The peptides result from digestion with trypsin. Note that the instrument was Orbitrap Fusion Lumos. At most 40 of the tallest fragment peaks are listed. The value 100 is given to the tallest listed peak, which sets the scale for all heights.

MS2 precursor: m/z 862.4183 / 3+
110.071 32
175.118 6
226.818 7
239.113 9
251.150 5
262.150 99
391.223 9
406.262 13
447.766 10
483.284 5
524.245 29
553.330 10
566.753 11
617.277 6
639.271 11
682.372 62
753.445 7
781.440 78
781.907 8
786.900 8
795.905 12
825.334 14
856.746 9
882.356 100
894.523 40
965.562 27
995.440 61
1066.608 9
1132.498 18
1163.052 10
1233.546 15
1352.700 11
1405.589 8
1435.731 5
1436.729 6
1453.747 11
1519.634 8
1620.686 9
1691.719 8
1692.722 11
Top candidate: (+304.21)-TFEVLATNGDTHLGGEDFDSR
Conf.: 99%
Modified residues: a TMTpro tag on the N-terminus | Molecular formula: C105[13C]7H170N28[15N]2O40 | Precursor mass error: -1.4 ppm | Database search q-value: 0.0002 | Measured neutral mass: 2584.233 Da | Order taken from the database: G9-D10, G15-E16, F18-D19
Fragment ions:
110.071 32 imm. H
175.118 6 y1
226.818 7 ?
239.113 9 internal-TH
251.150 5 internal-HL
262.150 99 y2
391.223 9 ?
406.262 13 b1
447.766 10 ?
483.284 5 ?
524.245 29 y4
553.330 10 b2
566.753 11 y10²⁺
617.277 6 y11²⁺
639.271 11 y5
682.372 62 b3
753.445 7 a4
781.440 78 b4
781.907 8 ?
786.900 8 b12-H2O²⁺
795.905 12 b12²⁺
825.334 14 y7
856.746 9 p-NH3³⁺
882.356 100 y8
894.523 40 b5
965.562 27 b6
995.440 61 y9
1066.608 9 b7
1132.498 18 y10
1163.052 10 ?
1233.546 15 y11
1352.700 11 b10
1405.589 8 y13
1435.731 5 b11-H2O
1436.729 6 b11-NH3
1453.747 11 b11
1519.634 8 y14
1620.686 9 y15
1691.719 8 y16
1692.722 11 y16 iso1